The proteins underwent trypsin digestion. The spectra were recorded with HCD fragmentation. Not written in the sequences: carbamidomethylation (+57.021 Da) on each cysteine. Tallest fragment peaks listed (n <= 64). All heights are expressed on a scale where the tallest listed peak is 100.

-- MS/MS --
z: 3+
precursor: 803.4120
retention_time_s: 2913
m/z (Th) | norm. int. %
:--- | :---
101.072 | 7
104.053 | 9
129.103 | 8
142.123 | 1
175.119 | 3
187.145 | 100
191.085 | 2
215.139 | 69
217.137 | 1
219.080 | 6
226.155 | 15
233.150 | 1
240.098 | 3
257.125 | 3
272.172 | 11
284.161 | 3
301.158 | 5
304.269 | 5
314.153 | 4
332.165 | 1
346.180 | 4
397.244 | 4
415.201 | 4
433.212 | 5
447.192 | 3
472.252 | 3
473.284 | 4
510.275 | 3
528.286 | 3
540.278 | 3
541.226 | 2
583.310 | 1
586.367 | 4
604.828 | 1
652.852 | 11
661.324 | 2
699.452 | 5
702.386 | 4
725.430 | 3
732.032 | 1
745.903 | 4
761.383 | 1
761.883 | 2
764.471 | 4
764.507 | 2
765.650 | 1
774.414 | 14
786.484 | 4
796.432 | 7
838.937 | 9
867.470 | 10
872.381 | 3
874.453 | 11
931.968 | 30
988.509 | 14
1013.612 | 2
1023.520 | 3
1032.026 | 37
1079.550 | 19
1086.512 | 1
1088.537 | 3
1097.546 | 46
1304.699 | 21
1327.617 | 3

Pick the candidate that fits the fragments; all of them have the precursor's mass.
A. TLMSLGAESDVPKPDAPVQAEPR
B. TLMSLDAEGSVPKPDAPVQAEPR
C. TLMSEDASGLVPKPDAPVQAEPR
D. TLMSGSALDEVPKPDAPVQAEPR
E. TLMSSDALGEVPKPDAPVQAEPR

(B)

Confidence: 99%
Fragment assignments:
* 101.07 = Q immonium
* 104.05 = M immonium
* 175.12 = y1
* 187.15 = a2
* 191.09 = internal MS-28
* 215.14 = b2
* 219.08 = internal MS
* 226.16 = internal PK
* 272.17 = y2
* 284.16 = internal SVP
* 314.15 = internal LMS-18
* 332.17 = internal LMS
* 346.18 = b3
* 415.20 = b4-18
* 433.21 = b4
* 447.19 = internal MSLD
* 472.25 = y4
* 528.29 = b5-18
* 540.28 = y10^2
* 652.85 = y12^2
* 661.32 = b6
* 702.39 = y13^2
* 732.03 = y21^3
* 745.90 = y14^2
* 774.41 = y15^2
* 796.43 = y7
* 838.94 = y16^2
* 867.47 = y8
* 874.45 = y17^2
* 931.97 = y18^2
* 988.51 = y19^2
* 1023.52 = y20-17^2
* 1032.03 = y20^2
* 1079.55 = y10
* 1086.51 = b11-18
* 1088.54 = y21-18^2
* 1097.55 = y21^2
* 1304.70 = y12